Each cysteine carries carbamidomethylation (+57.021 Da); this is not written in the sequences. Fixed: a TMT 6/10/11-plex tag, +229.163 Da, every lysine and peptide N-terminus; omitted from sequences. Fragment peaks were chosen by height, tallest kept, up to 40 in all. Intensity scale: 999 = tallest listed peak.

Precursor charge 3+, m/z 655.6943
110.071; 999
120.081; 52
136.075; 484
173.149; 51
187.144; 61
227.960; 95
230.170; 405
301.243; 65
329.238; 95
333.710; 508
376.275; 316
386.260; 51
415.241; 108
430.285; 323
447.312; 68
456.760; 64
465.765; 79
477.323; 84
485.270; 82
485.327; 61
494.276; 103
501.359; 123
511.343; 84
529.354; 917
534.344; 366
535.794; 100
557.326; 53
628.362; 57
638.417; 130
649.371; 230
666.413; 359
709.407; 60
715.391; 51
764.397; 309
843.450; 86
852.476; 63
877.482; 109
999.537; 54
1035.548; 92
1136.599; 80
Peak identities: 376.28 is y1 +K, 477.32 is y2 +T, 534.34 is y3 +G, 649.37 is y4 +D, 764.40 is y5 +D, 877.48 is y6 +L, 1035.55 is y8 +GT, 1136.60 is y9 +T, 329.24 is b1 +V, 430.29 is b2 +T, 529.35 is b3 +V, 666.41 is b4 +H, 333.71 is b4++, 415.24 is b5++ +Y, 465.77 is b6++ +T, 494.28 is b7++ +G, 511.34 is b3-H2O, 456.76 is b6-H2O++, 485.27 is b7-H2O++, 535.79 is b8-H2O++, 301.24 is a1, 501.36 is a3, 638.42 is a4, 110.07 is imm H, 136.08 is imm Y, 230.17 is whole tag
Likeliest peptide: VTVHYTGTLDDGTK - 99%
Modified residues: only the fixed ones
Theoretical neutral mass: 1964.0621 Da
Explained intensity: 88%
Protein: Peptidyl-prolyl cis-trans isomerase Fkbp12 (Fkbp12, P48375)
Species: Drosophila melanogaster
Residues the ladder does not order: none

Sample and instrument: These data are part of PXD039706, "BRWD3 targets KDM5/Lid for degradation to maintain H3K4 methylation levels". Source species: Drosophila melanogaster. Sample conditions: material: embryos; time: 18-24 h after egg laying; extract: anti-HA immunoprecipitation; mixed conditions: BRWD3-HA IP and Oregon-R control IP, 3 replicates each. The protease here was trypsin. MS/MS on Orbitrap Fusion, fragmentation by HCD.